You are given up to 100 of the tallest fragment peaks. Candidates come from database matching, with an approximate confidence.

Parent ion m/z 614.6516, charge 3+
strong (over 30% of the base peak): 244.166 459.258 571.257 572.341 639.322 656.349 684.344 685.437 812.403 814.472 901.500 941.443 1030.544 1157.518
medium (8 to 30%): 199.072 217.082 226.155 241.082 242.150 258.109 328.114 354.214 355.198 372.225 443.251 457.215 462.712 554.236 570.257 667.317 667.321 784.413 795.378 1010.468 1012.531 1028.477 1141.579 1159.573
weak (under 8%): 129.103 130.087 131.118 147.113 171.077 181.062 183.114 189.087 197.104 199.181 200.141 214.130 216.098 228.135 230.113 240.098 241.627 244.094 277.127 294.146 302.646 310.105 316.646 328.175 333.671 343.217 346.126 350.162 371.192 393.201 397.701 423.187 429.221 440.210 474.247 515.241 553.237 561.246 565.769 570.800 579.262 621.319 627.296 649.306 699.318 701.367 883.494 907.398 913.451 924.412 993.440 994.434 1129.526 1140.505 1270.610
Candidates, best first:
1. GRNENLQESEILSQPK	99%
Modified residues: none
Chemical formula: C76H128N24O29
Theoretical neutral mass: 1840.9279 Da
Intensity explained: 85%
Backbone bonds with an ion: 14 of 15
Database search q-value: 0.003
Source protein: Partner and localizer of BRCA2 (PALB2, Q86YC2)
Position in protein: 364-379
Taxon: Homo sapiens
Measured neutral mass: 1840.933 Da
Ion assignments: 129.103 y(1)-18; 130.087 y(1)-17; 147.113 y(1); 189.087 internal ES-28; 197.104 b(2)-17; 199.072 internal ES-18; 200.141 internal NL-28; 214.130 b(2); 216.098 internal SQ; 217.082 internal ES; 226.155 y(2)-18; 228.135 internal NL; 230.113 internal QE-28; 240.098 internal QE-18; 242.150 internal LQ; 244.094 internal NE; 244.166 y(2); 258.109 internal QE; 277.127 b(5)-18^2; 328.114 internal ESE-18; 328.175 b(3); 333.671 b(6)-18^2; 343.217 y(6)^2; 346.126 internal ESE; 354.214 y(3)-18; 355.198 y(3)-17; 371.192 internal LQE; 372.225 y(3); 397.701 b(7)-18^2; 429.221 a(4); 443.251 internal SEIL; 457.215 b(4); 459.258 y(4); 462.712 b(8)-17^2; 554.236 b(5)-17; 570.257 b(10)-18^2; 570.800 y(10)-18^2; 571.257 b(5); 572.341 y(5); 579.262 b(10)^2; 627.296 b(11)-17^2; 656.349 a(6); 667.317 b(6)-17; 684.344 b(6); 784.413 a(7); 795.378 b(7)-17; 812.403 b(7); 814.472 y(7); 883.494 y(8)-18; 901.500 y(8); 913.451 a(8); 924.412 b(8)-17; 941.443 b(8); 1010.468 b(9)-18; 1012.531 y(9)-18; 1028.477 b(9); 1030.544 y(9); 1129.526 a(10); 1140.505 b(10)-17; 1141.579 y(10)-17; 1157.518 b(10); 1270.610 b(11)

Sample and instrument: Species: Homo sapiens. Digestion was done with trypsin. The instrument in this experiment was Q Exactive; ions were fragmented by HCD.